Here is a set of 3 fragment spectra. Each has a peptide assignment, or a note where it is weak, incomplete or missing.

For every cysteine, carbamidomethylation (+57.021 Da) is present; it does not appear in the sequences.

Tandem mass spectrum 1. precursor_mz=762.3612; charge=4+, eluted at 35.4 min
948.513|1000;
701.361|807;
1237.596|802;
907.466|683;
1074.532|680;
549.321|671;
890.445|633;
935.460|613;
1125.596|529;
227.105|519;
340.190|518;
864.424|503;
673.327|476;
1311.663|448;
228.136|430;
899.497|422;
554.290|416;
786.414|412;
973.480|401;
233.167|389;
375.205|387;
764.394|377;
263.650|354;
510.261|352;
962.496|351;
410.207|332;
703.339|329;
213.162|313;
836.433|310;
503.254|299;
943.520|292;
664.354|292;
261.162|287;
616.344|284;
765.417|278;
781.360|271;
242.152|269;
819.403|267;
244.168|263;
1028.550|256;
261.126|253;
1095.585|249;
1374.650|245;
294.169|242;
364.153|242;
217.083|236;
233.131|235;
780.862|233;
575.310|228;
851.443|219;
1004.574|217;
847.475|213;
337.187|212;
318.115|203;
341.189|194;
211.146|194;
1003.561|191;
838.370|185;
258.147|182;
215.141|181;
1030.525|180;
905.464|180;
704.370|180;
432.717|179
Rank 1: unknown
Precursor neutral mass: 3045.416 Da

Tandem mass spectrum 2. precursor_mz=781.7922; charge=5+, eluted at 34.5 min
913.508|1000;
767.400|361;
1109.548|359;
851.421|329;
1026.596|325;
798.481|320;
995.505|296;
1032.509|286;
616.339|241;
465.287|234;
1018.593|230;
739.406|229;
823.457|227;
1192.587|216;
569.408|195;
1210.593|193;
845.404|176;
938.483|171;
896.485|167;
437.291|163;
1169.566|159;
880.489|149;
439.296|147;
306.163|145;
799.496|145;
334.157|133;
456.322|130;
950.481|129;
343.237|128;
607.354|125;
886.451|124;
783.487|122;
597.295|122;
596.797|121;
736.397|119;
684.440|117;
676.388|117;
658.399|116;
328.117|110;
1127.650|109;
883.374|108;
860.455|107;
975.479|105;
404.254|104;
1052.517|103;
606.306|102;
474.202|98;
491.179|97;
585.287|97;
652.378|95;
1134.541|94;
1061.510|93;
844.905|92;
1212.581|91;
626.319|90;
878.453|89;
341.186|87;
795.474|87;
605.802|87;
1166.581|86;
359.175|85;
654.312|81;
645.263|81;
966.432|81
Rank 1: unidentified
Precursor neutral mass: 3903.925 Da

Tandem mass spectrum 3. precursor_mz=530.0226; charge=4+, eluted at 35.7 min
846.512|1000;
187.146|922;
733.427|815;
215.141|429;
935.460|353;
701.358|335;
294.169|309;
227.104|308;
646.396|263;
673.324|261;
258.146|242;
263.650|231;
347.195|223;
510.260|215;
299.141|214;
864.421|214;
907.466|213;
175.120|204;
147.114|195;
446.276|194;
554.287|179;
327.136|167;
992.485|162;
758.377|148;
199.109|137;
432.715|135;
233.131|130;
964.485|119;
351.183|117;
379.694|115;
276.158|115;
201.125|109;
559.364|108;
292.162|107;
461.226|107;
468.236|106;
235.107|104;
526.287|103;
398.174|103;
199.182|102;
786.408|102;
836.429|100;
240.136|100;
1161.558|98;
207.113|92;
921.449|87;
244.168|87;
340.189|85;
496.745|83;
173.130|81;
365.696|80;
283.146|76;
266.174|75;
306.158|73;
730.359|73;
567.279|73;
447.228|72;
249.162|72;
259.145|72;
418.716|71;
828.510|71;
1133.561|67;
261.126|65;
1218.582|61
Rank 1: no peptide assigned
Precursor neutral mass: 2116.061 Da

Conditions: Organisms in this study: Rattus norvegicus and Cavia porcellus. Sample conditions: run type: fraction series; material: cochlea (whole tissue); health: healthy; extract: SDS-PAGE in-gel trypsin digest; fraction: gel slice 4. Protease for the digest: trypsin. Which instrument and fragmentation? Q Exactive and HCD.